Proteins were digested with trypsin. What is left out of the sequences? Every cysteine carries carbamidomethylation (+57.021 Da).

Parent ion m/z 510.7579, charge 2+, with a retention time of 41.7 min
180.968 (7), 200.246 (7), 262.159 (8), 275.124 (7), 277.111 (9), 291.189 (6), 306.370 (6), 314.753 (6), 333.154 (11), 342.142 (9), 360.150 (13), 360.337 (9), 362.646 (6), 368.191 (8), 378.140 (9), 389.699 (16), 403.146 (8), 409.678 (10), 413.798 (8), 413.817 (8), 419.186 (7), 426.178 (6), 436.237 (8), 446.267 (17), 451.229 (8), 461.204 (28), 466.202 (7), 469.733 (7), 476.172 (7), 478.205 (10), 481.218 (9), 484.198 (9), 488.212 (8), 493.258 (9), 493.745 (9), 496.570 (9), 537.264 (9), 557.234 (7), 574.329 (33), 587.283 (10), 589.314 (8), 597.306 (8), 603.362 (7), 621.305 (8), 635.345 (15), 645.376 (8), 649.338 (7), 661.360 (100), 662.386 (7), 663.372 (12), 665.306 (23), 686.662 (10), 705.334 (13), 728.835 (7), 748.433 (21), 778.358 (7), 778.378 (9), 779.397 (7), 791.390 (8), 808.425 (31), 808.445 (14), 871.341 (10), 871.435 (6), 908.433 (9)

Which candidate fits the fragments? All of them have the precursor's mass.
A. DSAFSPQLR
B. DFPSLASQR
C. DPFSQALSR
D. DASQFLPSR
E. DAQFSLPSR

Best fit: C

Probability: 99%
Annotation: 446.267 = y(4), 574.329 = y(5) +Q, 661.360 = y(6) +S, 808.425 = y(7) +F, 360.150 = b(3) +DPF, 791.390 = y(7)-NH3, 342.142 = b(3)-H2O, 557.234 = b(5)-H2O